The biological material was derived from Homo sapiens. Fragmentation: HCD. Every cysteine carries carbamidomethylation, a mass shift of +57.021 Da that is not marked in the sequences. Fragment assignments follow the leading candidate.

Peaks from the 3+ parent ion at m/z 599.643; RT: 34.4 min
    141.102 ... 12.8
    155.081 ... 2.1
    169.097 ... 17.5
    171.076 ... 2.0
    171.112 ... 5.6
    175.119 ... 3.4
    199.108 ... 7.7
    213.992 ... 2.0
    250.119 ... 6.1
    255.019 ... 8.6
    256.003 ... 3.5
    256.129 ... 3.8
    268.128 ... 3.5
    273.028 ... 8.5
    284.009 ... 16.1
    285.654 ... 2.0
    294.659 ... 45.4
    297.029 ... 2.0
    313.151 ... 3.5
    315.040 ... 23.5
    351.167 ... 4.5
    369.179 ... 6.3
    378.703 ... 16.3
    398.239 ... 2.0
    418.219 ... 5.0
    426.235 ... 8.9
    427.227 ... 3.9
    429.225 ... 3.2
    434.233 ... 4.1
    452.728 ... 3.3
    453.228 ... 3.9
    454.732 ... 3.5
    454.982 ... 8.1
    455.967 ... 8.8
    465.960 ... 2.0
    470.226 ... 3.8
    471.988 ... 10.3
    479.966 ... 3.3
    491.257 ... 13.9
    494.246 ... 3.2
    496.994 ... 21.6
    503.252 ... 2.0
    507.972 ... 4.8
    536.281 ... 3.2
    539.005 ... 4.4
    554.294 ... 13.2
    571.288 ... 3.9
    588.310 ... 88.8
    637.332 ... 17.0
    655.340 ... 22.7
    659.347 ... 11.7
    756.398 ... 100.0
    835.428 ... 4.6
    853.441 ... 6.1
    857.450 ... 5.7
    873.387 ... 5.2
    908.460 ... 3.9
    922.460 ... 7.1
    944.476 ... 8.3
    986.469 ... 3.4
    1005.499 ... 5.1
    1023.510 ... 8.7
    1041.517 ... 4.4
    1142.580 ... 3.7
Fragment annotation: a2 = 141.10, internal PG = 155.08, b2 = 169.10, internal GL = 171.11, y1 = 175.12, internal TP = 199.11, b3 = 256.13, y6-18^2+ = 285.65, y6^2+ = 294.66, b4 = 313.15, y8^2+ = 378.70, a5 = 398.24, b5 = 426.24, y9^2+ = 429.23, y4 = 434.23, y5 = 491.26, b6-18 = 536.28, b6 = 554.29, y6-17 = 571.29, y6 = 588.31, b7-18 = 637.33, b7 = 655.34, y7 = 659.35, y8 = 756.40, b9-18 = 835.43, b9 = 853.44, y9 = 857.45, b10-18 = 922.46, y10 = 944.48, b11-18 = 1023.51, b11 = 1041.52, y12 = 1142.58
Best hit: PASGLQTPTSTPAPGSATR
Certainty: secure, 99%
Other possibilities: none
Mods: none | Molecular formula: C75H125N23O28 | Monoisotopic mass: 1795.9064 Da | Intensity explained: 70% | Protein match: Splicing factor ESS-2 homolog (ESS2, Q96DF8) | Organism: Homo sapiens | Order not fixed by the main ion series: P1-A2, P8-T9, S16-T18